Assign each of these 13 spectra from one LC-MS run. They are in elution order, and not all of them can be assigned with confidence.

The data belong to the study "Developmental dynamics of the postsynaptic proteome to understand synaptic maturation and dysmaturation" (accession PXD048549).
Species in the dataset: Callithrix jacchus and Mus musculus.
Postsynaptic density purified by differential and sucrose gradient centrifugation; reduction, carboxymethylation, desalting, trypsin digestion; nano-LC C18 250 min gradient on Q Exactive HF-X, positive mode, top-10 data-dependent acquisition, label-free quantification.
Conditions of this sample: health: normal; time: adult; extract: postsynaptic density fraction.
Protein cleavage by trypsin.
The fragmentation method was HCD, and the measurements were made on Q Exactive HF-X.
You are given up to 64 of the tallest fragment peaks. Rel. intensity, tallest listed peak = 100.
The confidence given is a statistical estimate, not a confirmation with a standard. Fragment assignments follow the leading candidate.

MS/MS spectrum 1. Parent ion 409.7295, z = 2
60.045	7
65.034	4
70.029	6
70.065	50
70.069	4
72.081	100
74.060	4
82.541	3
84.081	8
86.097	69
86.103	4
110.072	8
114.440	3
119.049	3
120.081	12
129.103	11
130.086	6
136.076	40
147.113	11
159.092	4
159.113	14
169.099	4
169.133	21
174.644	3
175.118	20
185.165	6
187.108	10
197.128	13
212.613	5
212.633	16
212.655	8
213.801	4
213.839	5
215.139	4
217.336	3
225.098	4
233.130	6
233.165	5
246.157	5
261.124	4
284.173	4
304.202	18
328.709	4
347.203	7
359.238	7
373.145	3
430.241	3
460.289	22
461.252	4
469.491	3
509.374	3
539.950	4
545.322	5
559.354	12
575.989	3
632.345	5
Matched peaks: Imm-V 72.081 | Imm-L/I 86.097 | y1 175.118 | a2 159.113 | b2 187.108 | y3 359.238 | Imm-S 60.045 | y4 545.322 | y2 246.157 | y5 632.345 | Imm-W 159.092 | b2-H2O 169.099
Call: VSSWLAR
Posterior probability: 65%
Could also be: other (35%)

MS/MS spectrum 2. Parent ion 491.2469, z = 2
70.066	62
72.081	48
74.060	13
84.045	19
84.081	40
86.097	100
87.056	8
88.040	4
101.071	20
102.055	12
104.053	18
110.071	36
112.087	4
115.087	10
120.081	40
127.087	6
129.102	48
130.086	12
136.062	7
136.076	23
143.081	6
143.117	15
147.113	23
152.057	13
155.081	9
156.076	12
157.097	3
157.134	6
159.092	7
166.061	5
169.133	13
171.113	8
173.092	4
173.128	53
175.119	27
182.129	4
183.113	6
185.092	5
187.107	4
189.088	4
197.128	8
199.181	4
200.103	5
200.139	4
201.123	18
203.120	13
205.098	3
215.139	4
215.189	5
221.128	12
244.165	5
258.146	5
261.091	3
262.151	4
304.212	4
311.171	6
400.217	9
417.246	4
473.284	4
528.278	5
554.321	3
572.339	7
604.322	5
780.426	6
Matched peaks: none
Call: no confident match

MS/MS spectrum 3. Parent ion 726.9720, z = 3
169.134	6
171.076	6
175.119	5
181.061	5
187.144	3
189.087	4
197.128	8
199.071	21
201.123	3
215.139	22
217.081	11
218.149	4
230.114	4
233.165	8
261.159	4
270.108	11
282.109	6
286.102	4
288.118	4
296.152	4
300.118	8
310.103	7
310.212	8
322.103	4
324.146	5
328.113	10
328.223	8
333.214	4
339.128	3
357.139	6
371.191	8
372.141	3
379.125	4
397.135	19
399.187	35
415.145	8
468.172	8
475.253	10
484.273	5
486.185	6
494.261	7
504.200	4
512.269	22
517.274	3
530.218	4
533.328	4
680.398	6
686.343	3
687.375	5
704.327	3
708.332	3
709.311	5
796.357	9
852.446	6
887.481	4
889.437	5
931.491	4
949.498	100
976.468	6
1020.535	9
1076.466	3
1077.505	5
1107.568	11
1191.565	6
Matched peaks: y7 796.357 | b8²⁺ 486.185 | b2 324.146 | a2 296.152 | y2 218.149 | y2-NH3 201.123
Call: HWIGSDC[Carboxymethyl]NTYFPHNDDAK selected as M+1
Posterior probability: 40%
Could also be: other (60%)

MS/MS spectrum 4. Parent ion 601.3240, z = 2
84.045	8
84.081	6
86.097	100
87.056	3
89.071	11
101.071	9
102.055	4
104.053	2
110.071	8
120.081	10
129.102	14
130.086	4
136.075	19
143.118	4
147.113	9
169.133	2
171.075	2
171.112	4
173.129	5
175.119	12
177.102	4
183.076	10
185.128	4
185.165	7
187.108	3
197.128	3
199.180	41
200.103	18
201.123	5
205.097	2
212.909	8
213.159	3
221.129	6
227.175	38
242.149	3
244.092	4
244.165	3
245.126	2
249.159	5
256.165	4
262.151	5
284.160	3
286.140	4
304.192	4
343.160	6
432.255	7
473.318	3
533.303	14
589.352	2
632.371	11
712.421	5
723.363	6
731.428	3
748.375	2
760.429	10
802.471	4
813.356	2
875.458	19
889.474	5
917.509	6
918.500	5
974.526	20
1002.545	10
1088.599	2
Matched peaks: Imm-L/I 86.097 | b2 200.103 | y1-H2O 129.102 | b2-NH3 183.076 | y9 1002.545 | y1 147.113 | Imm-Q 101.071 | Imm-Q-NH3 84.045 | Imm-K-NH3 84.081 | internal LDN 343.160 | y1-NH3 130.086 | Imm-N 87.056 | y5 589.352
Call: AQLDNATDLLK
Posterior probability: 65%
Could also be: other (35%)

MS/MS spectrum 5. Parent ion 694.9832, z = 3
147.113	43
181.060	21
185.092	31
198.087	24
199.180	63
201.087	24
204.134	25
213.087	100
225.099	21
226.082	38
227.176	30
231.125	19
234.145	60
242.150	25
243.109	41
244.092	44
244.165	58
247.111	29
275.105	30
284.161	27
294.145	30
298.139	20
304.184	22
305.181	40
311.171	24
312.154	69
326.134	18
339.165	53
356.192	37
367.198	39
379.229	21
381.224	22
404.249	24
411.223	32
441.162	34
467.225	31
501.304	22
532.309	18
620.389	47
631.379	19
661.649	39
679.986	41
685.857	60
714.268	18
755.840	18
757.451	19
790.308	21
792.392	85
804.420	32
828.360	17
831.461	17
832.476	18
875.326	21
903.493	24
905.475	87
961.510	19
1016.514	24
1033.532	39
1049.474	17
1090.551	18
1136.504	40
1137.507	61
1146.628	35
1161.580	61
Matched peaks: y9 13C 1137.507 | y2 244.165 | b2 244.092 | y1 147.113 | y9 1136.504 | b2-H2O 226.082 | b4-NH3 441.162 | y3 381.224 | b3-NH3 326.134 | y8 1049.474
Call: QDVDLC[Carboxymethyl]LVSSC[Carboxymethyl]EYKHPK selected as M+3
Posterior probability: 90%
Intensity explained: 17%

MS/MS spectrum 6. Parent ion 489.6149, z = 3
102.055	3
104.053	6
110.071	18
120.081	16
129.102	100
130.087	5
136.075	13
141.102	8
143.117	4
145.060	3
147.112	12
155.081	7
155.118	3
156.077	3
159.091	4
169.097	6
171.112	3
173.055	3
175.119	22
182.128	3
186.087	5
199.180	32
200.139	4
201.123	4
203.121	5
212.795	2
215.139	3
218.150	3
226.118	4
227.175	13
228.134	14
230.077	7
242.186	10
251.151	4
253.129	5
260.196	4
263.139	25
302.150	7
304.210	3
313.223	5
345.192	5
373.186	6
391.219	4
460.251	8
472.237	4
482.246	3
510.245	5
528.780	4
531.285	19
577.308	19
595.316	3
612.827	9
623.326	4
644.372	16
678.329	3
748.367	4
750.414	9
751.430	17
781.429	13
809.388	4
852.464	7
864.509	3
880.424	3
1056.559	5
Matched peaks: y1 175.119 | y11²⁺ 577.308 | y5 531.285 | Imm-H 110.071 | Imm-F 120.081 | y6 644.372 | y7 781.429 | b2 242.186 | y12²⁺ 612.827 | y4 460.251 | y8 852.464 | internal PGF 302.150 | internal APGF 373.186 | y10 1056.559 | b3 313.223 | internal PGFAH 510.245 | y7²⁺ 391.219 | y10²⁺ 528.780 | internal PGFAHL 623.326 | internal APG 226.118
Call: IKAPGFAHLAGLDR selected as M+1
Posterior probability: 99%
Intensity explained: 35%

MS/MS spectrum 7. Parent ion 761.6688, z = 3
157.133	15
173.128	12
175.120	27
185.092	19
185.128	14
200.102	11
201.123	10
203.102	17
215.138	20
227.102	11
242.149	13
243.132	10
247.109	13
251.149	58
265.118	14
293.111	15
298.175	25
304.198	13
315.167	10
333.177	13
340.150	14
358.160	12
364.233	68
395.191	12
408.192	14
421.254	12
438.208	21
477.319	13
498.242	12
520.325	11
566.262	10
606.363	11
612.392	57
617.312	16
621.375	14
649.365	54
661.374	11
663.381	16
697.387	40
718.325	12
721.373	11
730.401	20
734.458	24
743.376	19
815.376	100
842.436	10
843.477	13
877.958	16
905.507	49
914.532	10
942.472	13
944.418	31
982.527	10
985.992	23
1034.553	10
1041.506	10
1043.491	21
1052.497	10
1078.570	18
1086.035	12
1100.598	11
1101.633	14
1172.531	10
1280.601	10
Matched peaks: y7 815.376 | y8 944.418 | y1 175.120 | b3-H2O 298.175 | y9 1043.491 | b2-H2O 185.092 | b2 203.102 | internal EVE-H2O 340.150 | y7²⁺ 408.192 | internal EVE 358.160 | y6 718.325 | y4 498.242 | y10 1172.531
Call: TTLAC[Carboxymethyl]LN[Deamidated]GDYEVEPGYGHER
Posterior probability: 85%
Could also be: other (15%)
Intensity explained: 25%

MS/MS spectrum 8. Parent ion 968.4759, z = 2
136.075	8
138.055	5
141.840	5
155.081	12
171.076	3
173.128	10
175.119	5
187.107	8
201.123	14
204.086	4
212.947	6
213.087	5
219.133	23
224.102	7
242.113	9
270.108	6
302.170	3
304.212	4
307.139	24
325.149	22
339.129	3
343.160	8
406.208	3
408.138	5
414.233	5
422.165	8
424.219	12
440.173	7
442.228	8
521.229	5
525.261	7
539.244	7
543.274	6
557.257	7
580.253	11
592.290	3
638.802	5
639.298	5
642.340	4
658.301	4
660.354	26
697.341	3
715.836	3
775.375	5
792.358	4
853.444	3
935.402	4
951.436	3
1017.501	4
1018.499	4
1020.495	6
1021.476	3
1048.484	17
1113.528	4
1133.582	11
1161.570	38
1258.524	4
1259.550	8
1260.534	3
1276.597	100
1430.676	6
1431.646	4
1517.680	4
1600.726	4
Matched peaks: b11 1276.597 | b10 1161.570 | y7 660.354 | y2 219.133 | b9 1048.484 | y2-H2O 201.123 | internal PG 155.081 | b4 580.253 | internal PGS 242.113 | internal PGST 343.160 | internal PGSTV 442.228 | Imm-Y 136.075 | internal PGS-H2O 224.102 | internal DPG 270.108 | internal PGSTVT 543.274 | b13 1430.676 | a9 1020.495 | b11²⁺ 13C 639.298 | b11²⁺ 638.802 | y8 775.375 | internal DP 213.087 | b8 935.402 | b15-H2O 1600.726 | y7-H2O 642.340 | internal TVT 302.170 | b13²⁺ 715.836
Call: YC[Carboxymethyl]VRPNSGIIDPGSTVTV
Posterior probability: 90%
Intensity explained: 59%

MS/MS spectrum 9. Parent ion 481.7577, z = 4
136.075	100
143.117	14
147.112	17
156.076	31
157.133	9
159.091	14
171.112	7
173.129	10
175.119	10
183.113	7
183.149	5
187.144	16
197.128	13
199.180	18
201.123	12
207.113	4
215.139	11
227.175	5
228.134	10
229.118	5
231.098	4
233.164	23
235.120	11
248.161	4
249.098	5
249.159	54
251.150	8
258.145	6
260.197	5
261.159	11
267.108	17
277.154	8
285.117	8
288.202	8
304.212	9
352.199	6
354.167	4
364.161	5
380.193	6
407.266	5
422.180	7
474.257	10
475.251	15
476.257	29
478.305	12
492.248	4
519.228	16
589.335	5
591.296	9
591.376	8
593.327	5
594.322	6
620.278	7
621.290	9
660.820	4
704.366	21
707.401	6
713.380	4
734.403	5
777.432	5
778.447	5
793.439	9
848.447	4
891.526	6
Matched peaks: Imm-Y 136.075 | a2 249.159 | y1 156.076 | y2-H2O 267.108 | y4 519.228 | y2 285.117 | b2 277.154 | y3 422.180 | y5 620.278 | internal TLH 352.199 | internal LHE 380.193 | internal PHE 364.161 | y11²⁺ 660.820
Call: YILTLHELLAHTPHEH
Posterior probability: 45%
Could also be: YIITLHELLAHTPHEH (45%)

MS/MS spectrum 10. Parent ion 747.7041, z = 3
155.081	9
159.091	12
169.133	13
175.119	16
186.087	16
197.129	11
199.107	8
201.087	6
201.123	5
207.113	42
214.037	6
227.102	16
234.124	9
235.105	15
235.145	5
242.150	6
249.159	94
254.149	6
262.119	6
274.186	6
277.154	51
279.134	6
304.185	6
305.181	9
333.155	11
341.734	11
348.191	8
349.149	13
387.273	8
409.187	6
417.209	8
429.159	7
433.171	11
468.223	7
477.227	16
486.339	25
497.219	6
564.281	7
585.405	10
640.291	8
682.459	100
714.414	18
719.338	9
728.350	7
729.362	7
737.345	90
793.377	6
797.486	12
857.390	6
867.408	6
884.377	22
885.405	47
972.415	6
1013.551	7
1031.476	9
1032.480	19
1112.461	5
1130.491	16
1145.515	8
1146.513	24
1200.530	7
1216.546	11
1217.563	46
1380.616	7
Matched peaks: y6 682.459 | a2 207.113 | y4 486.339 | b10 1130.491 | y1 175.119 | b2 235.105 | Imm-W 159.091 | y7 797.486 | y6²⁺ 341.734 | y5 585.405 | y3 387.273 | internal PESD 429.159 | y9 1013.551 | b6 728.350 | b7 857.390 | b8 972.415 | y2 274.186 | b10-H2O 1112.461
Call: AYGWLHEDTGPESDPVVIVR selected as M+1
Posterior probability: 99%
Intensity explained: 30%

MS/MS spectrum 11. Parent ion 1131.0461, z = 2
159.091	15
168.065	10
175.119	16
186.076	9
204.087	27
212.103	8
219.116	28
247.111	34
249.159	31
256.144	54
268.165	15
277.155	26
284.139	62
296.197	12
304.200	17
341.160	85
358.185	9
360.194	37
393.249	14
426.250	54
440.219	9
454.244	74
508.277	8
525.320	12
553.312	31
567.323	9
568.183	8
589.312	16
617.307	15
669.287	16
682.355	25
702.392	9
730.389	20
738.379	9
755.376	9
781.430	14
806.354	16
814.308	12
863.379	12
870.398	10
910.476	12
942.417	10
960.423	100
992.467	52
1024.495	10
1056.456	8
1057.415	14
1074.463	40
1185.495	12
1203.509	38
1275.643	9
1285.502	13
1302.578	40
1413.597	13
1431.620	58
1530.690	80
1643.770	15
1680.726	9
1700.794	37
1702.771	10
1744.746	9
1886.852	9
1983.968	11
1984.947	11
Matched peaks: y8 960.423 | internal PWG 341.160 | y13 1530.690 | internal PWGI 454.244 | internal PW 284.139 | y12 1431.620 | internal PW-CO 256.144 | y17²⁺ 992.467 | y11 1302.578 | y9 1074.463 | y10 1203.509 | y15 1700.794 | a2 249.159 | internal PWGIV 553.312 | b2 277.155 | internal PWGIVE 682.355 | b6 730.389 | y5 669.287 | a5 589.312 | y6 806.354 | y14 1643.770 | b5 617.307 | Imm-W 159.091 | y3 393.249 | y7 863.379 | y10-H2O 1185.495 | y8-H2O 942.417 | a6 702.392 | internal NP 212.103 | y9-H2O 1056.456 | y4 508.277 | internal PGHC[Carboxymethyl]D 568.183
Call: LYPWGIVEVENPGHC[Carboxymethyl]DFVK selected as M+1
Posterior probability: 99%
Intensity explained: 68%

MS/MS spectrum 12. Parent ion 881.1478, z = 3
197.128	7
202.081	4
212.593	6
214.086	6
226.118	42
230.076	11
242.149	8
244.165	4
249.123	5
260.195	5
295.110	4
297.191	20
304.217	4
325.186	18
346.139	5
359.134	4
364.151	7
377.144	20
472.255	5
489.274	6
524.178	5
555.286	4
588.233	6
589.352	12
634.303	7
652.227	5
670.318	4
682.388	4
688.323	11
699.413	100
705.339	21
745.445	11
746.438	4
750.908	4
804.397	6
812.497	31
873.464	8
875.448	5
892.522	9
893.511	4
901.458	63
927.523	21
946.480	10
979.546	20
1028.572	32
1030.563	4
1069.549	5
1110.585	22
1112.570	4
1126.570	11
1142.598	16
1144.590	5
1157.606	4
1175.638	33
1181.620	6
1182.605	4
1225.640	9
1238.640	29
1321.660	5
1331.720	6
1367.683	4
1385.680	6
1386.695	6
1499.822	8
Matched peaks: y6 699.413 | internal PAG 226.118 | y10 1175.638 | y9 1028.572 | y7 812.497 | y8 927.523 | internal VPAG 325.186 | b13 1142.598 | b11 946.480 | y14 1499.822 | b3 242.149 | internal FTD 364.151 | y12 1331.720 | y4 489.274 | internal FTD-H2O 346.139 | y4-NH3 472.255 | b10 875.448 | y6-NH3 682.388
Call: AAVPPPGPGMAPVPAGVFTDIPISNIR
Posterior probability: 90%
Intensity explained: 45%

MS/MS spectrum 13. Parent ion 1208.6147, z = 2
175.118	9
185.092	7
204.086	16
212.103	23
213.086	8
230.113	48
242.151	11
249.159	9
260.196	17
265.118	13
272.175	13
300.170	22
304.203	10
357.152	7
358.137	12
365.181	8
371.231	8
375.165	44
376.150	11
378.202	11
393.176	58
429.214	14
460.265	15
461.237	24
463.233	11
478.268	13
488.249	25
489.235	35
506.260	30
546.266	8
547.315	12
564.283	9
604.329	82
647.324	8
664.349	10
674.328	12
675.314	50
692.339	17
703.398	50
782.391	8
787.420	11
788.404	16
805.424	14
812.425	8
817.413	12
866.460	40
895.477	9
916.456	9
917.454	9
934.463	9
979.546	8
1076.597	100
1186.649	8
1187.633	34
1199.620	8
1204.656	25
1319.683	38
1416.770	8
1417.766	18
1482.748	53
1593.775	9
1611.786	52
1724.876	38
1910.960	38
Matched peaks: y10 1076.597 | y6 604.329 | b3 393.176 | y13 1482.748 | y14 1611.786 | b5-NH3 675.314 | y7 703.398 | b2 230.113 | b3-H2O 375.165 | y8 866.460 | y12 1319.683 | y15 1724.876 | y16 1910.960 | b4-NH3 489.235 | y11-NH3 1187.633 | b4 506.260 | y11 1204.656 | b4-H2O 488.249 | b2-H2O 212.103 | internal IW 300.170 | b5 692.339 | y2 260.196 | b6-NH3 788.404 | b6 805.424 | internal WLE 429.214 | internal IW-CO 272.175 | a4 478.268 | internal TY 265.118 | b5-H2O 674.328 | b3-NH3 376.150 | internal TYI 378.202 | internal YIW 463.233 | b6-H2O 787.420 | a5 664.349 | b7-H2O 13C 917.454 | internal TYIW 564.283 | y14-H2O 1593.775 | b7-H2O 916.456 | b7 934.463 | a3 365.181 | y11-H2O 1186.649 | y3-H2O 371.231 | b2-NH3 213.086 | y9 979.546
Call: QTYIWLEYDQPLYVGSAELK
Posterior probability: 99%
Intensity explained: 84%